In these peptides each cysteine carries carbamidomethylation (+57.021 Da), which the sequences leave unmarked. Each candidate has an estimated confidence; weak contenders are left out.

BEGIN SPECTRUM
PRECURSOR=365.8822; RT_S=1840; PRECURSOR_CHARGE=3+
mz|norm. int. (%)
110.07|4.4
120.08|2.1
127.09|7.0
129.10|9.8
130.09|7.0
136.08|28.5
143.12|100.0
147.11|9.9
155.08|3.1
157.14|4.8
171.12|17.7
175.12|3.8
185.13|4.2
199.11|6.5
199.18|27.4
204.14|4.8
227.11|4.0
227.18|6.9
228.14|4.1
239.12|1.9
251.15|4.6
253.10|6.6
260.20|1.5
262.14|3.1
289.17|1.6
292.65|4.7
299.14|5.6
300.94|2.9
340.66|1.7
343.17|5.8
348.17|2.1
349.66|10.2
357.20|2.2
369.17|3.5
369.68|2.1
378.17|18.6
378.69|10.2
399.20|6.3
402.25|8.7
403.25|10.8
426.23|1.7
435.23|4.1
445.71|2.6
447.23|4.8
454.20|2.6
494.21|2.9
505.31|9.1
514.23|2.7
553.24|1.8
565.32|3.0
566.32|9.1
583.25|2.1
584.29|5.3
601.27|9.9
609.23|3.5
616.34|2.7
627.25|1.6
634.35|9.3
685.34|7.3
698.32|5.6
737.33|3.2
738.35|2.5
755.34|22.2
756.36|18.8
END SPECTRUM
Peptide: LLIATHNEGK
Conf.: firm, 99%
Could also be: nothing close
Mods: none | Formula: C48H82N14O15 | Cleavages seen: 6 of 9 | Source protein: dITP/XTP pyrophosphatase (rdgB, A0A1D2L735) | Protein positions: 4-13 | Precursor neutral mass: 1094.625 Da | Residues the ladder does not order: I3-A4, N7-E8
Fragment assignments: 110.07 [H immonium], 129.10 [y1-18], 130.09 [y1-17], 147.11 [y1], 199.18 [a2], 204.14 [y2], 227.18 [b2], 292.65 [y5^2], 343.17 [y6^2], 426.23 [y8-18^2], 435.23 [y8^2], 447.23 [y4], 584.29 [y5], 685.34 [y6]
Looks chimeric with: GLGIGPSDHDK/3 at m/z 365.86, with 171.12 [b2], 228.14 [b3], 262.14 [y2], 399.20 [y3], 514.23 [y4], 601.27 [y5], 698.32 [y6], 755.34 [y7]

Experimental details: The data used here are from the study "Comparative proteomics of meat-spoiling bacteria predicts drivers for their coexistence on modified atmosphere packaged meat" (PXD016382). Experimental condition: material: bacterial cells; medium: meat simulation medium; time: exponential growth phase. Digest: trypsin. How were the spectra acquired? On Q Exactive HF-X, using HCD.